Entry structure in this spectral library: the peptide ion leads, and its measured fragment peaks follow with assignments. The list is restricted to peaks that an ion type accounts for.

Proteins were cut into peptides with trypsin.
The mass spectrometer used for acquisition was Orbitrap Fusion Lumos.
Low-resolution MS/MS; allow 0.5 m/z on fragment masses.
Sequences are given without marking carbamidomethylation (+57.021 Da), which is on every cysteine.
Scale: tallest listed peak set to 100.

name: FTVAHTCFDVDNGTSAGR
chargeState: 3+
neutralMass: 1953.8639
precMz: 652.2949
moz: [110.08, 120.11, 158.20, 175.14, 215.09, 221.12, 231.14, 232.15, 249.19, 303.14, 390.24, 409.11, 491.25, 492.25, 528.33, 548.19, 549.24, 657.24, 662.27, 663.34, 759.33, 777.35, 778.33, 817.35, 876.35]
relInt: [19, 100, 6, 13, 14, 38, 18, 12, 20, 11, 42, 9, 24, 9, 14, 53, 18, 11, 52, 24, 11, 46, 24, 10, 9]
assignment: ["imm. H", "imm. F", "y1-NH3", "y1", "y2-NH3", "a2", "b2-H2O", "y2", "b2", "y3", "y4", "b7^2", "y5", "y5 iso1", "a5", "y6", "y6 iso1", "b6", "y7", "y7 iso1", "y8-H2O", "y8", "y8 iso1", "b7", "y9"]
How sure: very strong

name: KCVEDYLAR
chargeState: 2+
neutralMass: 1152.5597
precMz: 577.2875
moz: [101.17, 158.12, 175.16, 229.17, 246.18, 271.12, 272.13, 289.19, 359.24, 360.27, 371.15, 522.26, 523.28, 620.23, 632.19, 637.32, 748.40, 766.39, 795.44, 865.34, 866.33, 1025.42]
relInt: [4, 3, 22, 5, 7, 9, 15, 16, 8, 8, 6, 61, 6, 5, 6, 27, 5, 67, 2, 100, 3, 12]
assignment: ["a1", "y1-NH3", "y1", "y2-NH3", "y2", "b2-H2O", "b2-NH3", "b2", "y3", "a3", "b3-NH3", "y4", "y4 iso1", "y5-NH3", "b5", "y5", "y6-H2O", "y6", "b6", "y7", "y7 iso1", "y8"]
How sure: very strong

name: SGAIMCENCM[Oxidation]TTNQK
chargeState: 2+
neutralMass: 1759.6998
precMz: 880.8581
moz: [129.08, 145.16, 216.19, 257.17, 275.09, 301.15, 329.09, 389.16, 432.19, 460.29, 490.45, 506.98, 591.21, 720.34, 731.23, 846.29]
relInt: [8, 34, 100, 14, 9, 38, 36, 25, 7, 14, 29, 7, 26, 10, 6, 7]
assignment: ["y1-H2O", "b2", "b3", "y2-H2O", "y2", "a4", "b4", "y3", "a5", "b5", "y4", "y8^2", "y5", "y6-H2O", "b7-H2O", "b8-NH3"]
How sure: very strong

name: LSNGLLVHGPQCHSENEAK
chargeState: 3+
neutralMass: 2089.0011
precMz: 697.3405
moz: [110.11, 129.13, 147.09, 173.15, 201.08, 218.15, 297.03, 329.23, 372.24, 444.17, 461.25, 465.42, 485.39, 629.10, 677.17, 814.13, 872.46, 879.61, 888.62]
relInt: [77, 43, 33, 100, 73, 100, 27, 22, 33, 20, 40, 22, 19, 79, 57, 49, 52, 16, 56]
assignment: ["imm. H", "y1-H2O", "y1", "a2", "b2", "y2", "b3-H2O", "y3-H2O", "b4", "y4-NH3", "y4", "y12^3", "b5", "y11^2", "y6", "y7", "b16^2", "y16-H2O^2", "y16^2"]
How sure: very strong